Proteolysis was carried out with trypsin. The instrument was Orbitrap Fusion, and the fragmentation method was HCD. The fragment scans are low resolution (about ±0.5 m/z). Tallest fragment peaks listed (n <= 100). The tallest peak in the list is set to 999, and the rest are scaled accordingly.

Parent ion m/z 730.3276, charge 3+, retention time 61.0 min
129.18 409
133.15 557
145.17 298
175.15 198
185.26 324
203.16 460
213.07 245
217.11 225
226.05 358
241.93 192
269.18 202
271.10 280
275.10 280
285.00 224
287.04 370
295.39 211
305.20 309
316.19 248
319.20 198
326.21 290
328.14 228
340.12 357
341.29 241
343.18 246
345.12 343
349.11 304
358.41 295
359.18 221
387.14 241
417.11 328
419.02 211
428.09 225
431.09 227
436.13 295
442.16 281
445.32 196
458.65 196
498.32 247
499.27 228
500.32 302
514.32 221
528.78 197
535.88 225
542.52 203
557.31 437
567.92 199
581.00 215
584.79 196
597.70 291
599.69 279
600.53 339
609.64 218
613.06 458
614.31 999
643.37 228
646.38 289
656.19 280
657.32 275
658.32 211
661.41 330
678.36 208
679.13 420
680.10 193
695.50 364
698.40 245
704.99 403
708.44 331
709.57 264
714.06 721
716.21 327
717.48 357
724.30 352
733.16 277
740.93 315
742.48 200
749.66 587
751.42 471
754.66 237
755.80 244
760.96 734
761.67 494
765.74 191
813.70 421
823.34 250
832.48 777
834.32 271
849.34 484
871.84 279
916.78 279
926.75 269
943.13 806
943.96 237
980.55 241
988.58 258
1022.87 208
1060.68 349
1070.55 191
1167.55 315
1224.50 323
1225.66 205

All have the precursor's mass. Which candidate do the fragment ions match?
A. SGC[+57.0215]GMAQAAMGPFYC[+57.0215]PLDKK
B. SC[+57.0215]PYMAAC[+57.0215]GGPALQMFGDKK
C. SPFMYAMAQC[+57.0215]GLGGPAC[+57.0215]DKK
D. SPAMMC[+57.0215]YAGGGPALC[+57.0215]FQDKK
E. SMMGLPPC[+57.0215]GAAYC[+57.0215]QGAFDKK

A.

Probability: 99%
Annotated peaks: y(1)-H2O 129.18; b(2) 145.17; y(2) 275.10; b(3) 305.20; y(8)++ 535.88; y(5) 600.53; y(10)++ 613.06; y(11)++ 678.36; y(12)++ 714.06; precursor-H2O+++ 724.30; y(6)-H2O 742.48; y(13)++ 749.66; y(14)++ 813.70; b(9) 834.32; y(15)++ 849.34; y(17)++ 943.13; y(18)++ 1022.87; y(8) 1070.55; y(9) 1167.55; y(10) 1224.50; y(10) isotope 1225.66